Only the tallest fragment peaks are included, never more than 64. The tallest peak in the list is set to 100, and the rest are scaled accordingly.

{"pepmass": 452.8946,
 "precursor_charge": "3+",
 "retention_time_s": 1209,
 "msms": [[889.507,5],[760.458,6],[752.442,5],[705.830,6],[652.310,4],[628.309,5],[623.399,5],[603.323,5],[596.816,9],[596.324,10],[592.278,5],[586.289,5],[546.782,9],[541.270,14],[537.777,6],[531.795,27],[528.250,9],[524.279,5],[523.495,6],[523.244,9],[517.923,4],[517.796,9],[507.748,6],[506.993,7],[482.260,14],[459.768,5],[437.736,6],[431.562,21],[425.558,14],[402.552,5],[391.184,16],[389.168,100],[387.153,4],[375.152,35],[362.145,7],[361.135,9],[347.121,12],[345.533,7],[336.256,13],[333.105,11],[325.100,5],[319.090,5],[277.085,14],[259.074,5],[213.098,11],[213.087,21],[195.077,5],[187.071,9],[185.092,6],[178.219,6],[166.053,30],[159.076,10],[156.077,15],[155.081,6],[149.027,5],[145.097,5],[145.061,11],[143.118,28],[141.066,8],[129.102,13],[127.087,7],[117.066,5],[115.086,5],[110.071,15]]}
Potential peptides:
  SGSAHRPKAAVEM(+15.99) [90%]
Mods: oxidation on M13 | Formula: C55H93N19O19S | Monoisotopic mass: 1355.6616 Da | Bonds covered: 4 of 12 | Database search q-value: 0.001 | Source protein: Solute carrier family 2, facilitated glucose transporter member 2 (SLC2A2, P11168) | Protein positions: 503-515 | Residues whose order the peaks leave open: S1-G2, S3-A10
Identified fragments: [(110.071, "imm(H)"), (117.066, "a2"), (145.061, "b2"), (166.053, "y1"), (277.085, "y2-H2O"), (431.562, "p-CH4SO+++"), (437.736, "b9-H2O++"), (482.260, "b10++"), (531.795, "b11++")]

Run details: Organism of origin: Homo sapiens. The sample: extract: HLA-I bound peptides (immunoprecipitation). No digest: the peptides were measured without adding a protease. MS2 spectra: HCD, acquired on Orbitrap Fusion Lumos.